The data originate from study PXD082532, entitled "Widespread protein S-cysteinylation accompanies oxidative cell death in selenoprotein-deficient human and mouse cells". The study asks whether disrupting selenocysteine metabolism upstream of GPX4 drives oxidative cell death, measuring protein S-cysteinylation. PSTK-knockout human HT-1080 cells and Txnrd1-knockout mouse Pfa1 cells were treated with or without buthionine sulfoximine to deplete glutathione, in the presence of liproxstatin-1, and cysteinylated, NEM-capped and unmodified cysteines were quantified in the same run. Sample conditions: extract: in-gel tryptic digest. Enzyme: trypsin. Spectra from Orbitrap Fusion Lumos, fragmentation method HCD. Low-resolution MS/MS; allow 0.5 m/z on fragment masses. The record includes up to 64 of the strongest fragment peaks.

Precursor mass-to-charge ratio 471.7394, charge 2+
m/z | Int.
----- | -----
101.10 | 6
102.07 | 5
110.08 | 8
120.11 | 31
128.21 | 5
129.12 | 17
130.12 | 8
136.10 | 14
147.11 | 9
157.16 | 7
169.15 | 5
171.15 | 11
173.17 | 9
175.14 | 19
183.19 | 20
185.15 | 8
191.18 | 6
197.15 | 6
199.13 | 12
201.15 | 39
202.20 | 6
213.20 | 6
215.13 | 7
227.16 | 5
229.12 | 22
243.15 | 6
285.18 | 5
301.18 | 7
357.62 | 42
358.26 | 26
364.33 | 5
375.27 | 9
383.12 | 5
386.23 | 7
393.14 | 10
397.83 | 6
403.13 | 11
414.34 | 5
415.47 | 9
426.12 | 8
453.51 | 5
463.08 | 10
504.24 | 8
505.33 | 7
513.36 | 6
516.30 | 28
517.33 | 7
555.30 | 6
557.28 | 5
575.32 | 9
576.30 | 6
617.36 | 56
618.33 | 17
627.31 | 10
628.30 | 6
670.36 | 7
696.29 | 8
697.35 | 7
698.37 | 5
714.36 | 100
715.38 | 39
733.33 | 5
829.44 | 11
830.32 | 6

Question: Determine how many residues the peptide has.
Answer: Number of residues: 7.

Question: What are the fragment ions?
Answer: 175.14 is y1 +R, 403.13 is y2 +C[Nethylmaleimide], 516.30 is y3 +L, 617.36 is y4 +T, 714.36 is y5 +P, 357.62 is y5(2+), 829.44 is y6 +D, 415.47 is y6(2+), 229.12 is b2 +ID, 157.16 is y1-H2O, 386.23 is y2-NH3, 696.29 is y5-H2O, 201.15 is a2, 463.08 is parent-H2O(2+), 517.33 is y3 iso1, 618.33 is y4 iso1, 715.38 is y5 iso1, 830.32 is y6 iso1

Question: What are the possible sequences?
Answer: IDPTLC[Nethylmaleimide]R
ID confidence: secure, 99%